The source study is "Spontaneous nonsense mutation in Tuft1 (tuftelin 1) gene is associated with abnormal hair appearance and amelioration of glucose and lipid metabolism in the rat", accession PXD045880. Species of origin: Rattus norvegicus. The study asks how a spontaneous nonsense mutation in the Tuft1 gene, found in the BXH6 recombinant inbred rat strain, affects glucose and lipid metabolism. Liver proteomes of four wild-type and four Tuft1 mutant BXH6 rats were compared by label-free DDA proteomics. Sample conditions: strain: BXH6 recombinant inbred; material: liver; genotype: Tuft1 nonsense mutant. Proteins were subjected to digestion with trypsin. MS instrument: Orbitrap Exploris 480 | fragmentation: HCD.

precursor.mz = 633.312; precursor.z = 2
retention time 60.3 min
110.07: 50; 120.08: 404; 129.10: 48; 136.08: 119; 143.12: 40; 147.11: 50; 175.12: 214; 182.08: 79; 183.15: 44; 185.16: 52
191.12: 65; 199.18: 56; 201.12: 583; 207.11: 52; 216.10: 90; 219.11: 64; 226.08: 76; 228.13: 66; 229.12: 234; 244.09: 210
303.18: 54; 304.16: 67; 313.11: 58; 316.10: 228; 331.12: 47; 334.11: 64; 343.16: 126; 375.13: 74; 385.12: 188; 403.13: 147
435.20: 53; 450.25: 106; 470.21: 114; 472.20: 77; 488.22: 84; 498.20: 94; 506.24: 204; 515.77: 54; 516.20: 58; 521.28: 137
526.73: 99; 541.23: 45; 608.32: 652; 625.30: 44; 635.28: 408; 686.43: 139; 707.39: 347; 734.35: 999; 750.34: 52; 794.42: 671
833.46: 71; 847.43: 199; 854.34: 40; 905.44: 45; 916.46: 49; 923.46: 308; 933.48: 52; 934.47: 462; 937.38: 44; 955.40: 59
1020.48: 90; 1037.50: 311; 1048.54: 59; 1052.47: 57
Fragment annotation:
imm(F): 120.08
y1: 175.12
int AF-CO: 191.12
a2: 201.12
int NE-CO: 216.10
int AF: 219.11
int NE-H2O: 226.08
int LN: 228.13
b2: 229.12
int NE: 244.09
y2: 303.18
int NES-H2O: 313.11
int NES: 331.12
b3: 343.16
y3: 450.25
b4: 472.20
y4: 521.28
b5-H2O: 541.23
y5: 608.32
y6: 707.39
y7: 794.42
y8-H2O: 905.44
y8: 923.46
y9-NH3: 1020.48
y9: 1037.50
Matches:
  DLNESVSAFQR	0.99
Cleavages seen: 9 of 10
Organism: Rattus norvegicus
Precursor neutral mass: 1264.609 Da
Probable second peptide in the scan: EGM(ox)SIVEAMER (2+), giving y2 304.16, b3 334.11, y3 435.20, y4 506.24, y5 635.28, y6 734.35, y7 847.43, y8 934.47